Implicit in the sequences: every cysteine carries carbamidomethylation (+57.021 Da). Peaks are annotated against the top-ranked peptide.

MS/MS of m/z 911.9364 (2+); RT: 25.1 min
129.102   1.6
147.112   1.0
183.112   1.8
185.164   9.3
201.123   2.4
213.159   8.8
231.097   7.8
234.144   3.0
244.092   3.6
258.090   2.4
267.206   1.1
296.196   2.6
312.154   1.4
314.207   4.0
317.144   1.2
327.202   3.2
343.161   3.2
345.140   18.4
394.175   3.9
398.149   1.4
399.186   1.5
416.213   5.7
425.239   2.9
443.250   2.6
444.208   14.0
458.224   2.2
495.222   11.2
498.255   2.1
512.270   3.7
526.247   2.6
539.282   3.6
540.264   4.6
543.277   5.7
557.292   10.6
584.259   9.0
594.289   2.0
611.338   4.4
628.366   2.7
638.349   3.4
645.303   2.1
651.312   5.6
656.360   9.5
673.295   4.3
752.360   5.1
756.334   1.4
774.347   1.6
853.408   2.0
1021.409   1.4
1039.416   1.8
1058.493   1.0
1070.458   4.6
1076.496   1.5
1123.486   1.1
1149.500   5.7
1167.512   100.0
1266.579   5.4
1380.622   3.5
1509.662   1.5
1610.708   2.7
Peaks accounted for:
129.10 → y1-H2O
147.11 → y1
183.11 → int. VT-H2O
185.16 → a2
201.12 → int. VT
213.16 → b2
231.10 → int. TE
234.14 → y2
244.09 → int. EN
258.09 → int. PC
296.20 → b3-H2O
314.21 → b3
317.14 → int. GTTG
343.16 → int. ENV
345.14 → int. TEN
394.18 → y3
425.24 → b4-H2O
443.25 → b4
444.21 → int. VTEN
495.22 → y4
539.28 → b5-H2O
540.26 → b5-NH3
557.29 → b5
584.26 → y11 2+
594.29 → y5
628.37 → a6
638.35 → b6-H2O
651.31 → y6
656.36 → b6
752.36 → y7
853.41 → y8
1070.46 → y10
1149.50 → y11-H2O
1167.51 → y11
1266.58 → y12
1380.62 → y13
1509.66 → y14
1610.71 → y15
Likeliest peptide: IVTENVPCGTTGVTCSK
Confidence: 0.99
Molecular formula: C74H127N21O28S2
Error: -1.0 ppm
Intensity explained: 85%
Cleavages seen: 14 of 16
Measured neutral mass: 1821.858 Da
Residues the ladder does not order: I1-V2, C8-G9

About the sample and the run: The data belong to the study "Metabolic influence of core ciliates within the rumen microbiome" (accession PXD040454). The sample originates from Capra hircus. Conditions of this sample: material: rumen fluid. Proteolysis: trypsin. Instrument: Q Exactive HF.